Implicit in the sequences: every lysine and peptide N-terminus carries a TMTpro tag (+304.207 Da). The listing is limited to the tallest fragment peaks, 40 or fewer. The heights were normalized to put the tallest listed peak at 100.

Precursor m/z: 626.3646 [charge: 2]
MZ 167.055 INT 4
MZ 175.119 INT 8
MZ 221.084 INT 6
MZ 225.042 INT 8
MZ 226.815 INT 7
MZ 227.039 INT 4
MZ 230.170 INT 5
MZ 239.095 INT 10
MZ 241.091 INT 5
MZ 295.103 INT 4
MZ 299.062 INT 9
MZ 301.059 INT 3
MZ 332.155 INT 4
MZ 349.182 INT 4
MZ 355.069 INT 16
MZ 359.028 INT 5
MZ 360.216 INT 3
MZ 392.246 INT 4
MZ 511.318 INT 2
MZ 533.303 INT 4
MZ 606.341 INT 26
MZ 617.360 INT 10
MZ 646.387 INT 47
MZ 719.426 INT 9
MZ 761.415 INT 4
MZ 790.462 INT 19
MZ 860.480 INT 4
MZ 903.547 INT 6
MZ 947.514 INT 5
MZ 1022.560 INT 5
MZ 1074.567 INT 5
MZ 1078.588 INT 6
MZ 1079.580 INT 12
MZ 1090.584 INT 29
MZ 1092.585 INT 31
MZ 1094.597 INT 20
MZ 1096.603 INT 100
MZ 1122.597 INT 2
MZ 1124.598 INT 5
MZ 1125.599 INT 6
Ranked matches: {"SVDIALSSR": "99%"}
Formula: C47[13C]7H95N13[15N]2O18 | Calculated mass: 1250.7155 Da | Precursor mass error: -0.7 ppm | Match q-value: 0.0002 | Measured neutral mass: 1250.715 Da | Order taken from the database: none
Peak annotations:
MZ 167.055 INT 4 = none
MZ 175.119 INT 8 = y1
MZ 221.084 INT 6 = none
MZ 225.042 INT 8 = none
MZ 226.815 INT 7 = none
MZ 227.039 INT 4 = none
MZ 230.170 INT 5 = none
MZ 239.095 INT 10 = none
MZ 241.091 INT 5 = none
MZ 295.103 INT 4 = none
MZ 299.062 INT 9 = none
MZ 301.059 INT 3 = none
MZ 332.155 INT 4 = y3-NH3
MZ 349.182 INT 4 = y3
MZ 355.069 INT 16 = none
MZ 359.028 INT 5 = none
MZ 360.216 INT 3 = none
MZ 392.246 INT 4 = b1
MZ 511.318 INT 2 = none
MZ 533.303 INT 4 = y5
MZ 606.341 INT 26 = b3
MZ 617.360 INT 10 = precursor-H2O^2
MZ 646.387 INT 47 = y6
MZ 719.426 INT 9 = b4
MZ 761.415 INT 4 = y7
MZ 790.462 INT 19 = b5
MZ 860.480 INT 4 = y8
MZ 903.547 INT 6 = b6
MZ 947.514 INT 5 = none
MZ 1022.560 INT 5 = none
MZ 1074.567 INT 5 = none
MZ 1078.588 INT 6 = none
MZ 1079.580 INT 12 = none
MZ 1090.584 INT 29 = none
MZ 1092.585 INT 31 = none
MZ 1094.597 INT 20 = none
MZ 1096.603 INT 100 = none
MZ 1122.597 INT 2 = none
MZ 1124.598 INT 5 = none
MZ 1125.599 INT 6 = none

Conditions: Proteolysis: trypsin. The instrument used was Orbitrap Fusion Lumos.